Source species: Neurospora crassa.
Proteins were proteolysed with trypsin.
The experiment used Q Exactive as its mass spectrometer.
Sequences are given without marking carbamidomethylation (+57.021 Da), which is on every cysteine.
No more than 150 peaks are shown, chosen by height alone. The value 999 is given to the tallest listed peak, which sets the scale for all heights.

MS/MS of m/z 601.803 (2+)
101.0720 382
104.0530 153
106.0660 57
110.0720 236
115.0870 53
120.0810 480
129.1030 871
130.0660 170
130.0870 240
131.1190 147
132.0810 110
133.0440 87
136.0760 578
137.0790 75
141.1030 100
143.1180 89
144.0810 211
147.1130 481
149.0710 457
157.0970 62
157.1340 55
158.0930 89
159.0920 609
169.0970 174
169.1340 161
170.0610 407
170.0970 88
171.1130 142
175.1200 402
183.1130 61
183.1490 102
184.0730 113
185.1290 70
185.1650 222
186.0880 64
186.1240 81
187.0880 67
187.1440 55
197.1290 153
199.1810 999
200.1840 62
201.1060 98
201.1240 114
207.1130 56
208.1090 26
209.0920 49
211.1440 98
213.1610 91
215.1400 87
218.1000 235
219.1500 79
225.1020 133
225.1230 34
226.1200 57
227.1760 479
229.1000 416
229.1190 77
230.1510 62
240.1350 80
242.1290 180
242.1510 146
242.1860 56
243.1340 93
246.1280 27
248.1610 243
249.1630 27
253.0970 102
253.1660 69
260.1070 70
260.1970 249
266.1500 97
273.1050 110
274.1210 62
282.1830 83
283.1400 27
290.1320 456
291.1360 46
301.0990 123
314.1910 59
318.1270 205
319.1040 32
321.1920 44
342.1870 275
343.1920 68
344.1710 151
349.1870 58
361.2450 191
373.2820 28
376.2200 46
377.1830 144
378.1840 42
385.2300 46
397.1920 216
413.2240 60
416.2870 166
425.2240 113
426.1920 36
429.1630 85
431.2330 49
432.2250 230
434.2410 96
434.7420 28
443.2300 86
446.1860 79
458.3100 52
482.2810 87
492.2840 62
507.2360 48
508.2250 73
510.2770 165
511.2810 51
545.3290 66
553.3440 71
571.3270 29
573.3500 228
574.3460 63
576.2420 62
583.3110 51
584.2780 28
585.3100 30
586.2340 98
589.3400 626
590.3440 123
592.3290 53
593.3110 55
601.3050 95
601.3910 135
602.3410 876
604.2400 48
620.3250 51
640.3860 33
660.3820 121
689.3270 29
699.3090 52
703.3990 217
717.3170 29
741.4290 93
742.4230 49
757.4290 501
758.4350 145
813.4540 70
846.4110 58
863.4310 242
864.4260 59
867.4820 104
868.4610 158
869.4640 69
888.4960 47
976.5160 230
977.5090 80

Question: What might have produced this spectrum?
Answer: WMQPAPMITK
Confidence: confident, 99%

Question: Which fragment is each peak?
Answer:
mz,ion
101.0720,immonium Q
104.0530,immonium M
129.1030,y1-H2O
130.0870,y1-NH3
147.1130,y1
159.0920,immonium W
230.1510,y2-H2O
248.1610,y2
249.1630,y2 iso1
266.1500,int(PAP)
290.1320,a2
291.1360,a2 iso1
318.1270,b2
342.1870,int(PMI)
343.1920,int(PMI) iso1
361.2450,y3
397.1920,int(PAPM)
413.2240,int(APMI)
429.1630,b3-NH3
434.2410,y8-H2O^2
434.7420,y8-H2O^2 iso1
443.2300,int(PMIT)
446.1860,b3
492.2840,y4
510.2770,int(PAPMI)
511.2810,int(PAPMI) iso1
571.3270,y5-H2O
589.3400,y5
590.3440,y5 iso1
660.3820,y6
757.4290,y7
758.4350,y7 iso1
867.4820,y8-H2O
868.4610,y8-NH3
869.4640,y8-NH3 iso1

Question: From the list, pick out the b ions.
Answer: b2 and b3.

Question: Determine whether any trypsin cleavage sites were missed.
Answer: No, none.